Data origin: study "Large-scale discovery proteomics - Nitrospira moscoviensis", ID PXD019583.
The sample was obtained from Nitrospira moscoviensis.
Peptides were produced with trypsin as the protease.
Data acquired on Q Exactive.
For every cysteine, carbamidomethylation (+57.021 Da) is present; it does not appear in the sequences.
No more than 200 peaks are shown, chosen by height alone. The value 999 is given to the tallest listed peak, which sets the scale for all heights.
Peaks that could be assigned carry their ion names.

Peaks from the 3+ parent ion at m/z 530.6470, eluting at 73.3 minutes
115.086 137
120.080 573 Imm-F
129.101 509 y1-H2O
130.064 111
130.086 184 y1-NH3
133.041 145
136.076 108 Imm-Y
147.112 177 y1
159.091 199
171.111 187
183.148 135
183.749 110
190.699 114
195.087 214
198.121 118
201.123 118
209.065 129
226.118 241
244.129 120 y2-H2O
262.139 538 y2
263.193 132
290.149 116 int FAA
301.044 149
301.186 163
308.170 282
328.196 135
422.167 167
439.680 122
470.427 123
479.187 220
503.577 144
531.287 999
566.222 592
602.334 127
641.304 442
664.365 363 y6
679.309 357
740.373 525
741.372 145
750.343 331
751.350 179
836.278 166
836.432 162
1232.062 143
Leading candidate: IKTLPPYLFAAIDK (60%); another sequence or form (40%)
Probably co-isolated: GHLFDAVVALSGCDK [z=3] - b2 195.087, b3 308.170, y5 566.222, b6 641.304, y6 679.309, b7 740.373, y7 750.343